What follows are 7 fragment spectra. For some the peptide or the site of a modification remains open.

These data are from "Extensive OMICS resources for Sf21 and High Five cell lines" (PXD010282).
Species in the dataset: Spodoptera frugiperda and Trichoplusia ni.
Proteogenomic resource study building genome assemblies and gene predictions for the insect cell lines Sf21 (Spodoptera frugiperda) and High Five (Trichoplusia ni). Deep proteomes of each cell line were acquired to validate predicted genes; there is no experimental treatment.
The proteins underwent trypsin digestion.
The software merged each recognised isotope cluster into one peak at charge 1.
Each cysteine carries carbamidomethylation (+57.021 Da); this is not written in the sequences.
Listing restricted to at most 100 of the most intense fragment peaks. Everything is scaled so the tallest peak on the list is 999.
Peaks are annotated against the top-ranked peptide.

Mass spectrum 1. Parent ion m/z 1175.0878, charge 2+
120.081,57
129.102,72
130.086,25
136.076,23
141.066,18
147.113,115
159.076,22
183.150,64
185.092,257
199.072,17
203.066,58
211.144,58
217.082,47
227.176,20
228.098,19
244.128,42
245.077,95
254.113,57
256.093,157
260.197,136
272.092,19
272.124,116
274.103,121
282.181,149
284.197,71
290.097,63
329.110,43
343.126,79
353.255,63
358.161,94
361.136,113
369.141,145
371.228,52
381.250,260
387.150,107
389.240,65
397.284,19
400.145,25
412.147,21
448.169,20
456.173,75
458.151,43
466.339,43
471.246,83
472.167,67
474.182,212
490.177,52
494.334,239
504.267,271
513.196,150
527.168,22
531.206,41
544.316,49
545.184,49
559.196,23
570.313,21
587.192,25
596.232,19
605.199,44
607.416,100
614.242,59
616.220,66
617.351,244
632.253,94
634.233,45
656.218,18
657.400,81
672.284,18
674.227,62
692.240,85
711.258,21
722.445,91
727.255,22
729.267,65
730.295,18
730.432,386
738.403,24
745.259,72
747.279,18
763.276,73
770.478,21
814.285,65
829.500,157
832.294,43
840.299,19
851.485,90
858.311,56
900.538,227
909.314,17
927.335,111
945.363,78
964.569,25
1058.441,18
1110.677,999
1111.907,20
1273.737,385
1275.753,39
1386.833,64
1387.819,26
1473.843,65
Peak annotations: {"129.102": "y1-H2O", "130.086": "y1-NH3", "136.076": "imm(Y)", "141.066": "int. AS-H2O", "147.113": "y1", "159.076": "int. AS", "183.150": "int. PI-CO", "185.092": "b2", "199.072": "int. TD-H2O", "203.066": "int. SD", "211.144": "int. PI", "217.082": "int. TD", "227.176": "int. LI", "244.128": "a3", "245.077": "int. DE", "254.113": "b3-H2O", "256.093": "int. ASD-H2O", "260.197": "y2", "272.124": "b3", "274.103": "int. ASD", "282.181": "int. PIA", "284.197": "int. IAV", "290.097": "int. SDS", "358.161": "int. IDE", "361.136": "int. ASDS", "369.141": "b4-H2O", "371.228": "y3-H2O", "381.250": "int. PIAV", "387.150": "b4", "389.240": "y3", "397.284": "int. IAVL", "456.173": "b5-H2O", "471.246": "int. LIDE", "474.182": "b5", "494.334": "int. PIAVL", "504.267": "y4", "513.196": "b6-H2O", "531.206": "b6", "607.416": "int. PIAVLI", "614.242": "b7-H2O", "617.351": "y5", "632.253": "b7", "729.267": "b8-H2O", "730.432": "y6", "747.279": "b8", "829.500": "y7", "858.311": "b9-H2O", "900.538": "y8", "1058.441": "b11-H2O", "1110.677": "y10", "1273.737": "y11", "1386.833": "y12", "1473.843": "y13"}
Matches:
- [+42.0106]-AASDSGTDESLYPIAVLIDELK - 99%
Formula: C103H165N23O39
Precursor mass error: -1.0 ppm
Residues the ladder does not order: A1-A2, P13-I14

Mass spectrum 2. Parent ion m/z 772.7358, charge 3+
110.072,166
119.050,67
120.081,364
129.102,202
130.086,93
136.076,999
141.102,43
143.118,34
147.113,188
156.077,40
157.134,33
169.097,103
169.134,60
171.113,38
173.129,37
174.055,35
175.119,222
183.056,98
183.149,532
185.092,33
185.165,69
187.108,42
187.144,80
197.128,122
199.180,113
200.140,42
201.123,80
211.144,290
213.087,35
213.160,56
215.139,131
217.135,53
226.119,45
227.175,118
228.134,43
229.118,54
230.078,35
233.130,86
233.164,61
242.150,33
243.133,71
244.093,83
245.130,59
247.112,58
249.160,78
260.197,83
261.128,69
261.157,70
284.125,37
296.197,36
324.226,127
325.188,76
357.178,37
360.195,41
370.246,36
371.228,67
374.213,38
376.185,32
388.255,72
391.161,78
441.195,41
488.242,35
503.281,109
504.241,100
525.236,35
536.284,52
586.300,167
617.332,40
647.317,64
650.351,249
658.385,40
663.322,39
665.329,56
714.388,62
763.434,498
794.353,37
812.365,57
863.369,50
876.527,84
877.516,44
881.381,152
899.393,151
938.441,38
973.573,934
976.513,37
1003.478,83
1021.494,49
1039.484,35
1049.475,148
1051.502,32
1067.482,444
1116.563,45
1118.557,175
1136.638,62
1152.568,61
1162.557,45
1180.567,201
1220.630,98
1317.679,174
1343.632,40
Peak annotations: {"110.072": "imm(H)", "120.081": "imm(F)", "129.102": "y1-H2O", "130.086": "y1-NH3", "136.076": "imm(Y)", "141.102": "int. PA-CO", "147.113": "y1", "169.097": "int. PA", "183.149": "int. PI-CO", "185.092": "int. SP", "185.165": "int. LV-CO", "199.180": "int. IL-CO", "211.144": "int. PI", "213.160": "int. LV", "215.139": "a2", "227.175": "int. IL", "242.150": "int. QI", "243.133": "b2", "244.093": "int. DQ", "260.197": "y2", "324.226": "int. PIL", "357.178": "int. DQI", "370.246": "y3-H2O", "371.228": "y3-NH3", "376.185": "int. LFD", "388.255": "y3", "391.161": "int. FDQ", "441.195": "b8-H2O^2", "503.281": "y4", "525.236": "b10-H2O^2", "536.284": "b5", "647.317": "b6-H2O", "650.351": "y5", "663.322": "b12-H2O^2", "665.329": "b6", "714.388": "int. PILFDQ", "763.434": "y6", "794.353": "b7-H2O", "812.365": "b7", "876.527": "y7", "881.381": "b8-H2O", "899.393": "b8", "973.573": "y8", "1039.484": "a10", "1049.475": "b10-H2O", "1067.482": "b10", "1116.563": "b11-CH4SO", "1136.638": "y9", "1152.568": "a11", "1162.557": "b11-H2O", "1180.567": "b11", "1343.632": "b12"}
Matches:
- ELVGHEM[+15.9949]SPALYPILFDQIK - 99%
Formula: C107H166N24O31S
Precursor mass error: -0.7 ppm
Residues the ladder does not order: E1-L2, V3-H5, P9-A10

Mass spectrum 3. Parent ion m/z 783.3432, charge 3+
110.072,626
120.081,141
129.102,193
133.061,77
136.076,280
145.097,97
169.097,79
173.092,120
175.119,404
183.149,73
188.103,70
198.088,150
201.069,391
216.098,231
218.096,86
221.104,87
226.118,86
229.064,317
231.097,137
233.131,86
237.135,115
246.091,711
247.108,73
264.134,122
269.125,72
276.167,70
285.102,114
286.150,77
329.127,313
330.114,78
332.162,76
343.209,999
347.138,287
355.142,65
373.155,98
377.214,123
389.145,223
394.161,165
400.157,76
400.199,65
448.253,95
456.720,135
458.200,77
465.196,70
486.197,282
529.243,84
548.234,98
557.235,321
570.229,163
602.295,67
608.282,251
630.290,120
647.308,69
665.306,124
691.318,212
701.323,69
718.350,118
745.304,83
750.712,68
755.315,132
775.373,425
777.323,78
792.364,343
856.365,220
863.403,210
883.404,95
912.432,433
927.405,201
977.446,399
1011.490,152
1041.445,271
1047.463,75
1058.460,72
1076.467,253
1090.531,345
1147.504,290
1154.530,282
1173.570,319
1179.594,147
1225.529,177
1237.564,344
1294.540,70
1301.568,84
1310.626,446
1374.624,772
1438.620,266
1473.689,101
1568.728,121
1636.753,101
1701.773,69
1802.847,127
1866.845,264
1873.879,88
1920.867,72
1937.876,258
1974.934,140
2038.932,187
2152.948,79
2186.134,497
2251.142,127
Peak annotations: {"110.072": "imm(H)", "136.076": "imm(Y)", "175.119": "y1", "218.096": "a2", "229.064": "b2-NH3", "246.091": "b2", "276.167": "y2", "329.127": "b3-H2O", "330.114": "b3-NH3", "347.138": "b3", "377.214": "y3", "394.161": "int. TEY", "400.199": "int. YVH", "448.253": "y4", "465.196": "int. ATEY", "529.243": "int. EYVH", "608.282": "y5", "691.318": "y6-CH4SO", "755.315": "y6", "792.364": "y7-CH4SO", "856.365": "y7", "863.403": "y8-CH4SO", "927.405": "y8", "977.446": "y9-CH4SO", "1041.445": "y9", "1047.463": "b9", "1090.531": "y10-CH4SO", "1154.530": "y10", "1237.564": "y11-CH4SO", "1301.568": "y11", "1374.624": "y12-CH4SO", "1438.620": "y12", "1473.689": "y13-CH4SO", "1636.753": "y14-CH4SO", "1866.845": "y16-CH4SO", "1937.876": "y17-CH4SO", "2038.932": "y18-CH4SO"}
Matches:
- MNTATEYVHM[+15.9949]LNATM[+15.9949]CATTR - 99%
Formula: C94H154N28O34S4
Precursor mass error: +0.5 ppm
Residues the ladder does not order: M1-N2, A4-V8

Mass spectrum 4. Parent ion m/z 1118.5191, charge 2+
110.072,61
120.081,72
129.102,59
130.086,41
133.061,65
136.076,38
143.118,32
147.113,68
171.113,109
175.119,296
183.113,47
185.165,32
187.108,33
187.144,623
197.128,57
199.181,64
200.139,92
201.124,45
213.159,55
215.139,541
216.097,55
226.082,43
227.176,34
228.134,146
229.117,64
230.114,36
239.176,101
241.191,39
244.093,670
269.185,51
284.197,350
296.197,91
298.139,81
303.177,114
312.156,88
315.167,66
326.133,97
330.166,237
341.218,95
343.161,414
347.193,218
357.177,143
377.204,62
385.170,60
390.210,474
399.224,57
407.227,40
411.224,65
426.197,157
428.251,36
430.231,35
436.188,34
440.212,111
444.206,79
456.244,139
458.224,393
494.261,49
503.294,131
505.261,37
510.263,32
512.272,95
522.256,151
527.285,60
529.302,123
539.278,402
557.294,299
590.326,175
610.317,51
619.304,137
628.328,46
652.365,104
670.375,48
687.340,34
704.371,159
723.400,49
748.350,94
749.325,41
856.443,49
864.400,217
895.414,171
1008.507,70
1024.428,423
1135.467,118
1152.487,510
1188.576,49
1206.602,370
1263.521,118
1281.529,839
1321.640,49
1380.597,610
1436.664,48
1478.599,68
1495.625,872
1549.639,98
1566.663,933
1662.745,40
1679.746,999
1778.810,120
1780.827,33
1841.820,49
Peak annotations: {"175.119": "y1", "183.113": "int. SL-H2O", "185.165": "int. VL-CO", "187.144": "a2", "197.128": "b2-H2O", "200.139": "int. QV-CO", "201.124": "int. SL", "213.159": "int. VL", "215.139": "b2", "216.097": "int. SQ", "228.134": "int. QV", "229.117": "int. ID", "244.093": "int. DQ", "284.197": "int. VLA", "303.177": "y2", "312.156": "b3-H2O", "315.167": "int. NSL", "330.166": "b3", "341.218": "int. QVL", "343.161": "int. DQV", "357.177": "int. IDQ", "390.210": "y3", "399.224": "int. VLAD", "430.231": "a4", "440.212": "b4-H2O", "456.244": "int. IDQV", "458.224": "b4", "503.294": "y4", "529.302": "a5", "539.278": "b5-H2O", "557.294": "b5", "590.326": "y5", "652.365": "b6-H2O", "670.375": "b6", "687.340": "y6-NH3", "704.371": "y6", "723.400": "b7-H2O", "856.443": "b8", "864.400": "y7", "1024.428": "y8", "1135.467": "y9-NH3", "1152.487": "y9", "1263.521": "y10-H2O", "1281.529": "y10", "1380.597": "y11", "1478.599": "y12-NH3", "1495.625": "y12", "1549.639": "y13-NH3", "1566.663": "y13", "1679.746": "y14", "1778.810": "y15"}
Matches:
- TIDQVLADVEQCCNSLSQR - 50%
- TLDQVLADVEQCCNSLSQR - 50%
These differ only by I and L, which have the same mass.

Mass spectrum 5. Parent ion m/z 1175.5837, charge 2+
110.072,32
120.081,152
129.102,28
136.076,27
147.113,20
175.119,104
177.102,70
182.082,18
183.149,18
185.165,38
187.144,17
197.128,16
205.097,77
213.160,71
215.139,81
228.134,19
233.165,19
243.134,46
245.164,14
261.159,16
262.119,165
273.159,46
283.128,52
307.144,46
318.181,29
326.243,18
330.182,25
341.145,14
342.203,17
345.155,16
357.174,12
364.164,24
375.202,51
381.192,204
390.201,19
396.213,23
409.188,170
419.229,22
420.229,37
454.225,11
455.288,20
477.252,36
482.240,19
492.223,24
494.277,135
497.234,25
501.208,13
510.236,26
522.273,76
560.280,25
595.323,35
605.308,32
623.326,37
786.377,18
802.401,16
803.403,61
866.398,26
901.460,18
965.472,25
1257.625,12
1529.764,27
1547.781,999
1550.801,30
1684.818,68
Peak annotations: {"120.081": "imm(F)", "175.119": "y1", "185.165": "a2", "213.160": "b2", "326.243": "b3", "455.288": "b4", "560.280": "y5-CH4SO", "802.401": "y7-CH4SO", "866.398": "y7", "965.472": "y8", "1684.818": "y15-CH4SO"}
Matches:
- LVLEFPSNEDQIVEITSNM[+15.9949]R - 90%
Formula: C101H164N26O36S
Precursor mass error: +0.3 ppm
Residues the ladder does not order: L1-V2, F5-I12, E14-M19

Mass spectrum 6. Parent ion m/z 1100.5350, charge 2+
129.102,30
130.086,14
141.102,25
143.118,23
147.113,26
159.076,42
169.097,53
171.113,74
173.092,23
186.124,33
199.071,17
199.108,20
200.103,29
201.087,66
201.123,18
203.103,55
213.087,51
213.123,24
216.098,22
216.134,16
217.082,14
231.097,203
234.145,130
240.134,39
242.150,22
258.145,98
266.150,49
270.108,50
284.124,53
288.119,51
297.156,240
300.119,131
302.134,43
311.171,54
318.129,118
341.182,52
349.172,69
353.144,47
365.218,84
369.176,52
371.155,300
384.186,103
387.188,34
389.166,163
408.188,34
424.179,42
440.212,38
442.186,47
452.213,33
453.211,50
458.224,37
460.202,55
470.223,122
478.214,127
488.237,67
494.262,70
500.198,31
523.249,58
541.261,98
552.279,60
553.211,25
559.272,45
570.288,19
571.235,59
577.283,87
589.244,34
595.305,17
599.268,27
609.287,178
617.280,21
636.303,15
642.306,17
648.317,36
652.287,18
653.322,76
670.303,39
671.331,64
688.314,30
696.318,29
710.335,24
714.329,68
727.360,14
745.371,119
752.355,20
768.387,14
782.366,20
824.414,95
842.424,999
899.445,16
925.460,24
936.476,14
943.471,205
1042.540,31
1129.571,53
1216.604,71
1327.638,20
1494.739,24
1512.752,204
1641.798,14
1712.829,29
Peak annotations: {"129.102": "y1-H2O", "130.086": "y1-NH3", "141.102": "int. PA-CO", "143.118": "int. AV-CO", "147.113": "y1", "159.076": "int. SA", "169.097": "int. PA", "171.113": "int. AV", "173.092": "int. AE-CO", "199.071": "int. ES-H2O", "199.108": "int. TP", "200.103": "int. AQ", "201.087": "int. AE", "201.123": "int. VT", "203.103": "a2", "213.087": "b2-H2O", "216.098": "int. QS", "216.134": "y2-H2O", "217.082": "int. ES", "231.097": "b2", "234.145": "y2", "240.134": "int. SAV-H2O", "242.150": "int. AVA", "258.145": "int. SAV", "266.150": "int. PPA", "270.108": "int. ESA-H2O", "288.119": "int. ESA", "297.156": "int. PAQ", "300.119": "b3-H2O", "318.129": "b3", "349.172": "y3", "365.218": "int. PPAV", "369.176": "int. AEPA", "371.155": "b4-H2O", "384.186": "int. PAQS", "387.188": "int. ESAV", "389.166": "b4", "460.202": "y4-H2O", "470.223": "b5-H2O", "478.214": "y4", "488.237": "b5", "494.262": "int. PPAVE", "541.261": "b6-H2O", "559.272": "b6", "570.288": "int. PAQSSV", "577.283": "y5", "599.268": "int. PAVEDS", "609.287": "int. PPAVED", "648.317": "y6", "670.303": "b7-H2O", "688.314": "b7", "727.360": "y7-H2O", "745.371": "y7", "824.414": "y8-H2O", "842.424": "y8", "925.460": "y9-H2O", "943.471": "y9", "1042.540": "y10", "1129.571": "y11", "1216.604": "y12", "1327.638": "y13-NH3", "1494.739": "y15-H2O", "1512.752": "y15", "1641.798": "y16", "1712.829": "y17"}
Matches:
- TESAVAEPAQSSVTPPAVEDSK - 99%
Formula: C92H150N24O38
Precursor mass error: +0.5 ppm
Residues the ladder does not order: T1-E2, P8-Q10

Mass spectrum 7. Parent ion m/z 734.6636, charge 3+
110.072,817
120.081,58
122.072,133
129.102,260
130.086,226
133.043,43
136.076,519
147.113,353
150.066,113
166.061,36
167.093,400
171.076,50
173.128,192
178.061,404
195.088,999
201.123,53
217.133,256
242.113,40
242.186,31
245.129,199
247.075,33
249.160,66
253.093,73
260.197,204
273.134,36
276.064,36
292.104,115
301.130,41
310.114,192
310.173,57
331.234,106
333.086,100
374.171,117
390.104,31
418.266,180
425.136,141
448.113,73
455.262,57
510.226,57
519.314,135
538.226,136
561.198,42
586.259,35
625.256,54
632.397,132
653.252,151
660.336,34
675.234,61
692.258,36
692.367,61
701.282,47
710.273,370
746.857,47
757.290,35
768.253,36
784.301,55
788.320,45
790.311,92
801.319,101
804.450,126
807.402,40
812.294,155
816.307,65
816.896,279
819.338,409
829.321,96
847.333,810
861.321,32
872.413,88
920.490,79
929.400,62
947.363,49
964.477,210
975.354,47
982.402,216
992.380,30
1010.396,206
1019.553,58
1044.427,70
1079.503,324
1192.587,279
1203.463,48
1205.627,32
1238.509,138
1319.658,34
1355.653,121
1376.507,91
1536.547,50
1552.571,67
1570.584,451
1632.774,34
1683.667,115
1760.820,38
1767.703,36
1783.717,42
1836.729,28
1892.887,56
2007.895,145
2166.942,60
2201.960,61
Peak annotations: {"110.072": "imm(H)", "129.102": "y1-H2O", "130.086": "y1-NH3", "133.043": "imm(C(cam))", "136.076": "imm(Y)", "147.113": "y1", "167.093": "a2", "195.088": "b2", "201.123": "y4-NH3^2", "242.186": "y2-H2O", "253.093": "int. HD", "260.197": "y2", "273.134": "int. HY-CO", "276.064": "int. DC", "292.104": "b3-H2O", "301.130": "int. HY", "310.114": "b3", "331.234": "y3", "333.086": "int. DCG", "418.266": "y4", "448.113": "int. DCGD", "519.314": "y5", "538.226": "b5", "632.397": "y6", "692.258": "b7-H2O", "710.273": "b7", "746.857": "y13^2", "804.450": "y8", "819.338": "a8", "829.321": "b8-H2O", "847.333": "b8", "964.477": "y9", "982.402": "a9", "992.380": "b9-H2O", "1010.396": "b9", "1079.503": "y10", "1192.587": "y11", "1238.509": "b11", "1355.653": "y12", "1552.571": "b14-H2O", "1570.584": "b14", "1683.667": "b15", "1760.820": "y16-NH3", "2007.895": "y18"}
Matches:
- GHDDLGDHYLDCGDLTSALK - 99%
Formula: C92H140N26O35S
Precursor mass error: -0.2 ppm
Residues the ladder does not order: G1-H2, D4-L5, G6-D7, G13-D14